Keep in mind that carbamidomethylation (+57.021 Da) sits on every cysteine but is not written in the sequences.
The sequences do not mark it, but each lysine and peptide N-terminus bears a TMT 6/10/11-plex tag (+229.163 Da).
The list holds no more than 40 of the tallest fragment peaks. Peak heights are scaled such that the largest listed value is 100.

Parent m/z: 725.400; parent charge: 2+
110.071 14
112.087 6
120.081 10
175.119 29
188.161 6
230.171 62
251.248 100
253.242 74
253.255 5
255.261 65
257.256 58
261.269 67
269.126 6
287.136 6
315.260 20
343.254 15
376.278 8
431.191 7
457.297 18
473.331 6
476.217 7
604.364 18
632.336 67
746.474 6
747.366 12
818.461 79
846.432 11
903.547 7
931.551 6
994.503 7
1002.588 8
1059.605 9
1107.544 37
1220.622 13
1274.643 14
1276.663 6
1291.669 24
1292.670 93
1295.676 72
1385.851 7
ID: LNFVDLAGSER - secure
Calculated monoisotopic mass: 1448.7826 Da
Explained intensity: 40%
Cleavages seen: 9 of 10
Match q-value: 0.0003
Source protein: Kinesin-like protein (MGAL_10B032452, A0A8B6EJE5)
Protein positions: 273-283
Neutral mass: 1448.785 Da
Annotated peaks:
110.071 14 none
112.087 6 immonium R-NH3
120.081 10 immonium F
175.119 29 y1
188.161 6 none
230.171 62 cleaved tag
251.248 100 none
253.242 74 none
253.255 5 none
255.261 65 none
257.256 58 none
261.269 67 none
269.126 6 none
287.136 6 y2-NH3
315.260 20 a1
343.254 15 b1
376.278 8 none
431.191 7 y4-NH3
457.297 18 b2
473.331 6 none
476.217 7 internal NFVD
604.364 18 b3
632.336 67 y6
746.474 6 none
747.366 12 y7
818.461 79 b5
846.432 11 y8
903.547 7 a6
931.551 6 b6
994.503 7 none
1002.588 8 b7
1059.605 9 b8
1107.544 37 y10
1220.622 13 none
1274.643 14 none
1276.663 6 none
1291.669 24 none
1292.670 93 none
1295.676 72 none
1385.851 7 none

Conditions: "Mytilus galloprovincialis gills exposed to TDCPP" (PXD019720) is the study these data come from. The biological source of the sample is Mytilus galloprovincialis. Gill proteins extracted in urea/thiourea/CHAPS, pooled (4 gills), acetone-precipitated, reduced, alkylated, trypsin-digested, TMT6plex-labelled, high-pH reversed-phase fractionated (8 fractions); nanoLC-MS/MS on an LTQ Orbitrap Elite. Sample conditions: run type: fraction series; material: gills; mixed conditions: control, solvent control (acetone) and TDCPP 10 µg/L at 7 and 28 days; extract: high pH reversed-phase peptide fraction; fraction: fraction 5. The sample was digested using trypsin. The mass spectrometer was LTQ Orbitrap Elite.